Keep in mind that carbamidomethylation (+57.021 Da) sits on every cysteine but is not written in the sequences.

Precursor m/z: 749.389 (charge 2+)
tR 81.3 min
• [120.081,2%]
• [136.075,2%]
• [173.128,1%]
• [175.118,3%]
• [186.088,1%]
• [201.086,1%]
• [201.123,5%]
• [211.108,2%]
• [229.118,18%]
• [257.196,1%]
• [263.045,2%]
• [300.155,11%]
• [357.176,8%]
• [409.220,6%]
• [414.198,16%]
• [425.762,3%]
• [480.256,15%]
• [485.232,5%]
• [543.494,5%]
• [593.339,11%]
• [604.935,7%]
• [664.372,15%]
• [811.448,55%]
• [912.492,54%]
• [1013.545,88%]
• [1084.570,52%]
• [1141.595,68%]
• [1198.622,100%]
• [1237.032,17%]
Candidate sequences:
* [+27.9949]-SLAGGATTFALAYAR (high)
Molecular formula: C67H104N18O21; Share of listed intensity explained: 93%; Bonds covered: 12 of 14; Source protein: Uncharacterized protein (CHLRE_01g013700v5, A8HPF4); Location: 210-224; Precursor neutral mass: 1496.763 Da; Order taken from the database: S1-L2, Y13-A14
Marked peaks: 120.081: immonium F; 136.075: immonium Y; 175.118: y1; 186.088: int. AGG; 201.123: a2; 211.108: b2-H2O; 229.118: b2; 300.155: b3; 357.176: b4; 409.220: y3; 414.198: b5; 480.256: y4; 485.232: b6; 593.339: y5; 664.372: y6; 811.448: y7; 912.492: y8; 1013.545: y9; 1084.570: y10; 1141.595: y11; 1198.622: y12

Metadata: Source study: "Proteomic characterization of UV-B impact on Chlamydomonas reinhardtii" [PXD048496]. The biological material was derived from Chlamydomonas reinhardtii. The sample: material: cells, membrane-enriched pellet; treatment: UV-B; time: 16 h; medium: High Salt Medium. The enzyme used for digestion was trypsin. Spectrometer: Q Exactive HF.